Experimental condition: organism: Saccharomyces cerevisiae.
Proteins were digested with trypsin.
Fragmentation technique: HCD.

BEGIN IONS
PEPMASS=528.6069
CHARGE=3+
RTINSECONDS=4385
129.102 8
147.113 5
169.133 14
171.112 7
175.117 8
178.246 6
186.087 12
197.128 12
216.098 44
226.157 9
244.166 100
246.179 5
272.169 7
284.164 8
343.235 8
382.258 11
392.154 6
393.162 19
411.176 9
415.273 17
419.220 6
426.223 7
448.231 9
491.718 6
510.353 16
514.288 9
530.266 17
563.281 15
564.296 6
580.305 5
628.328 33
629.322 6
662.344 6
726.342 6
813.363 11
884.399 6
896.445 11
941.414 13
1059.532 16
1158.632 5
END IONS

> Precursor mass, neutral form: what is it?
1582.799 Da, calculated as (m/z − 1.00728) × 3.

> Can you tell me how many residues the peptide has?
The peptide is 13 residues long.

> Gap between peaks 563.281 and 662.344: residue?
Between the peaks lies a gap of 99.063, matching valine (V), for which the residue mass is 99.068.

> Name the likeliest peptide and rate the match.
TNIPVYSFVHHNR
Estimated confidence: very high, 99%

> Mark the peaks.
mz,ion
175.117,y1
216.098,b2
426.223,y3
530.266,y8²⁺
563.281,y4
628.328,y10²⁺
662.344,y5
896.445,y7
1059.532,y8